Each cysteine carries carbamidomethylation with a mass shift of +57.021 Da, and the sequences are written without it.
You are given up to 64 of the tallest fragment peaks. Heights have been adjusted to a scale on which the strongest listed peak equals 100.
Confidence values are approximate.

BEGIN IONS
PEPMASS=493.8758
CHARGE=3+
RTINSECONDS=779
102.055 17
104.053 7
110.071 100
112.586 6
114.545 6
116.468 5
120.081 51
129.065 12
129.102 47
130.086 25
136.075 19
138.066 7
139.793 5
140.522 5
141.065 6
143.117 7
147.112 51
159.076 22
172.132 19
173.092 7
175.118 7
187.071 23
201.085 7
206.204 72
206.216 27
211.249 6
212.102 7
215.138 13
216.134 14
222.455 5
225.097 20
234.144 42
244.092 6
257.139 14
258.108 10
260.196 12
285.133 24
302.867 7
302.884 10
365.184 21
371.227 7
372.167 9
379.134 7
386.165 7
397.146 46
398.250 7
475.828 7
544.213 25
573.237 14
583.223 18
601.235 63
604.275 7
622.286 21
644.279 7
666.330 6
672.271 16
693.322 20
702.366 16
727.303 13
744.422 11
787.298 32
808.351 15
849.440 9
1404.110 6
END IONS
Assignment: HSGDFGADAQ[Deamidated]GAMSK 98%
PTMs: deamidation on Q10
Precursor mass error: -2.7 ppm
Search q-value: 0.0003
Protein: Myoglobin (Mb, P04247)
Measured neutral mass: 1478.606 Da
Order not fixed by the main ion series: H1-S2, G3-D4, Q10-A12
Marked peaks: imm. M 104.053, imm. H 110.071, imm. F 120.081, internal-GA 129.065, y_1-H2O 129.102, y_1-NH3 130.086, y_1 147.112, internal-AD-CO 159.076, internal-AQ[Deamidated]-CO 173.092, internal-AD 187.071, internal-AQ[Deamidated] 201.085, y_2-H2O 216.134, b_2 225.097, y_2 234.144, internal-GAD 244.092, internal-ADA 258.108, y_3 365.184, b_4-H2O 379.134, b_4 397.146, b_5 544.213, a_6 573.237, b_6-H2O 583.223, b_6 601.235, y_6-H2O 604.275, y_6 622.286, a_7 644.279, b_7 672.271, y_7 693.322, b_8 787.298, y_8 808.351

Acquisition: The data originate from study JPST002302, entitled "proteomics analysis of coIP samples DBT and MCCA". organism=Mus musculus. The sample was digested using trypsin. MS2 spectra: HCD, acquired on Q Exactive.